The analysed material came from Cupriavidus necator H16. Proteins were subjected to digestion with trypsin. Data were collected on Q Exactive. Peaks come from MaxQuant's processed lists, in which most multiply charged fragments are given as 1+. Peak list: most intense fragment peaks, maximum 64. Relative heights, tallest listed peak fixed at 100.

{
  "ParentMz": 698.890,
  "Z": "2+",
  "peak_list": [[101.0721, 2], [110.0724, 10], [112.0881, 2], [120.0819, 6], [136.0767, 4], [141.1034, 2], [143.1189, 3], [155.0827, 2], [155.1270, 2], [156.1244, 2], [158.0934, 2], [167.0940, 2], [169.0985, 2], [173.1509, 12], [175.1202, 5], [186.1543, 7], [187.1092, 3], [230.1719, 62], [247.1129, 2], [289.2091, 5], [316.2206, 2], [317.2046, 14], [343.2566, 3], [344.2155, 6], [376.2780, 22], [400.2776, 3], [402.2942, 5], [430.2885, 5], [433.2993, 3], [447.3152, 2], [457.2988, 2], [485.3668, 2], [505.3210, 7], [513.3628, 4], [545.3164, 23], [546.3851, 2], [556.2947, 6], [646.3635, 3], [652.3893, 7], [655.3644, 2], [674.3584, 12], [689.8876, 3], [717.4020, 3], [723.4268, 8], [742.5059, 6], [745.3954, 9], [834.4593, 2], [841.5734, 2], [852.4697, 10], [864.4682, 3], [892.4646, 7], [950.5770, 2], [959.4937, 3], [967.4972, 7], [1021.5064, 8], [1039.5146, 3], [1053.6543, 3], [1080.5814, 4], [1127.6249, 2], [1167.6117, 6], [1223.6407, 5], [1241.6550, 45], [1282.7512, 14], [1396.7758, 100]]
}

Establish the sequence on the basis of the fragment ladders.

Since the precursor at m/z 698.890 has charge 2+, its neutral mass is 1395.765 Da.

y series (read from the C-terminus; start 19.018, water plus a proton):
y1 376.2780: +357.2602 = K(+229.16)
y2 505.3210: +129.0430 = E
y3 652.3893: +147.0683 = F
y4 723.4268: +71.0375 = A
y5 852.4697: +129.0429 = E
y6 967.4972: +115.0275 = D
y7 1080.5814: +113.0842 = L/I
What remains between the final y ion and the whole peptide (MH+)? 316.19 = S with the terminal +229.16

b-ion ladder, read starting at the N-terminus, from a single proton (1.007):
b1 317.2046: +316.1973 = S with the terminal +229.16
b2 430.2885: +113.0839 = L/I
b3 545.3164: +115.0279 = D
b4 674.3584: +129.0420 = E
b5 745.3954: +71.0370 = A
b6 892.4646: +147.0692 = F
b7 1021.5064: +129.0418 = E
The gap from the last b ion to the whole peptide (MH+, less water) is 357.26, which corresponds to K(+229.16)

The matched sequence, [TMT6plex]-SIDEAFEK[TMT6plex], has a theoretical mass of 1395.765 Da. The mass differences alone cannot distinguish L from I.

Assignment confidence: very high
Fragment assignments: 120.0819 imm. F | 230.1719 whole tag | 289.2091 a1 | 317.2046 b1 | 376.2780 y1 | 402.2942 a2 | 430.2885 b2 | 505.3210 y2 | 545.3164 b3 | 646.3635 a4 | 652.3893 y3 | 674.3584 b4 | 689.8876 p-H2O(2+) | 717.4020 a5 | 723.4268 y4 | 745.3954 b5 | 834.4593 y5-H2O | 852.4697 y5 | 864.4682 a6 | 892.4646 b6 | 967.4972 y6 | 1021.5064 b7 | 1080.5814 y7 | 1396.7758 p